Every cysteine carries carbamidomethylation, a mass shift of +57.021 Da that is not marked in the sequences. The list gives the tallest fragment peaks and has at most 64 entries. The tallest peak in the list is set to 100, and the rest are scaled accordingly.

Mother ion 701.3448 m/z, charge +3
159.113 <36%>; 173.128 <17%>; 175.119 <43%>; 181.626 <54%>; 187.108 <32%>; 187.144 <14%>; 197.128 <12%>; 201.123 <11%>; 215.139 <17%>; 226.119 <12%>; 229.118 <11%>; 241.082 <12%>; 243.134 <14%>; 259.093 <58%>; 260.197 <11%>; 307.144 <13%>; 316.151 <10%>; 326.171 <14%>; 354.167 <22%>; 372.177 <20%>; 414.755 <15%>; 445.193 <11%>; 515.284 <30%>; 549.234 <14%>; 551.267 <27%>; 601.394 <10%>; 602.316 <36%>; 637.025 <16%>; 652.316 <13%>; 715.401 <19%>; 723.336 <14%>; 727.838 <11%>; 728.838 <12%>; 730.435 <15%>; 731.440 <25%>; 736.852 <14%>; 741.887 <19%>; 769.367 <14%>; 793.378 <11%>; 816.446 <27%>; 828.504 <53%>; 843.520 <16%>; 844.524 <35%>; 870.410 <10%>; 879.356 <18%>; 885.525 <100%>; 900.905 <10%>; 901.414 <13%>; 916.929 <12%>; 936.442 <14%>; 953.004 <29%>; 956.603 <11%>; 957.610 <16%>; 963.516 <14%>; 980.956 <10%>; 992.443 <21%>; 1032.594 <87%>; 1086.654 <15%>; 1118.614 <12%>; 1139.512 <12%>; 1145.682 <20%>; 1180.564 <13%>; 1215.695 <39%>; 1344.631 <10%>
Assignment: DKPMYDEIFFTLSPVDGK - highly likely
Elemental formula: C97H144N20O30S; Error: +2.3 ppm; Explained intensity: 16%; Observed mass: 2101.013 Da
Fragment assignments:
mz,ion
515.28,y5
602.32,y6
715.40,y7
816.45,y8
963.52,y9
879.36,b7
992.44,b8
1139.51,b9
187.11,y2-NH3
226.12,b2-H2O
Looks chimeric with: SVEELLEVELLK, 2+, precursor 700.90. Ions: y2 260.20, b3 316.15, b4 445.19, y5 601.39, y6 730.44, y7 843.52, y8 956.60

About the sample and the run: Sample: Cricetulus griseus. Sample conditions: strain: CHO-K1GS (non-antibody producing); material: cell pellet; medium: CD FortiCHO with 4 mM L-glutamine; treatment: cycloheximide before harvest; dose: 100 µg/ml for 5 min; time: 96 h (exponential phase). Digestion: trypsin. MS/MS on Orbitrap Eclipse, fragmentation by HCD.